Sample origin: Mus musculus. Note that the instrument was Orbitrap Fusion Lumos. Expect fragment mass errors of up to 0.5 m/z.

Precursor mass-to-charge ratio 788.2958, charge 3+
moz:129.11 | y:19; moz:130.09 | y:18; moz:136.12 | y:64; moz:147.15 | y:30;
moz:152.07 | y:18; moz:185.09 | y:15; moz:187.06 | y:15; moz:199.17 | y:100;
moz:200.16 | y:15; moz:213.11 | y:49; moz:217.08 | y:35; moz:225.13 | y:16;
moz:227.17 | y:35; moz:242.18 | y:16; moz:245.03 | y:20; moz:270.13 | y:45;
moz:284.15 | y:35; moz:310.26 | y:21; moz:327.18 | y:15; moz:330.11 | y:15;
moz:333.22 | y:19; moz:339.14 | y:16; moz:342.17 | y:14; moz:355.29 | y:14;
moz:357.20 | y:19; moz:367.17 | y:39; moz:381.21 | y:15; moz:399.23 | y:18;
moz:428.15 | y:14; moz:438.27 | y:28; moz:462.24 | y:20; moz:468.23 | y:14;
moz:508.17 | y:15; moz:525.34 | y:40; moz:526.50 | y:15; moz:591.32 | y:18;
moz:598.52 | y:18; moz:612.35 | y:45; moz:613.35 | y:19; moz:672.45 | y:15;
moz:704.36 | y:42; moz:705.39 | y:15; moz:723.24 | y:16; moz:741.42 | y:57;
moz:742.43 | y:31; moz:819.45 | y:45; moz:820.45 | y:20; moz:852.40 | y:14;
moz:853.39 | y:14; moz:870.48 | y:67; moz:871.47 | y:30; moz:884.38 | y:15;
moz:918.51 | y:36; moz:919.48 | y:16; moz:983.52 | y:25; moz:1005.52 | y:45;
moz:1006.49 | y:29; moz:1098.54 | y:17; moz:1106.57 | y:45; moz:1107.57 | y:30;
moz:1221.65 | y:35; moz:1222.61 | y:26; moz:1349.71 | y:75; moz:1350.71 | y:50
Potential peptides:
#1 DEDGES(+79.97)GPDEGPDLEESSAGYK: 99%
Elemental formula: C92H136N23O48P | Precursor mass error: +0.4 ppm | From protein: Histone deacetylase 5 (Hdac5, Q9Z2V6) | Measured neutral mass: 2361.866 Da
Marked peaks: 129.11: y1-H2O, 136.12: immonium Y, 147.15: y1, 217.08: a2, 245.03: b2, 310.26: y2, 342.17: b3-H2O, 367.17: y3, 399.23: b4-H2O, 438.27: y4, 525.34: y5, 526.50: y5 M+1, 598.52: y11^2, 612.35: y6, 613.35: y6 M+1, 741.42: y7, 742.43: y7 M+1, 852.40: y8-H2O, 853.39: y8-NH3, 870.48: y8, 871.47: y8 M+1, 884.38: b9-H3PO4, 983.52: y9, 1098.54: y10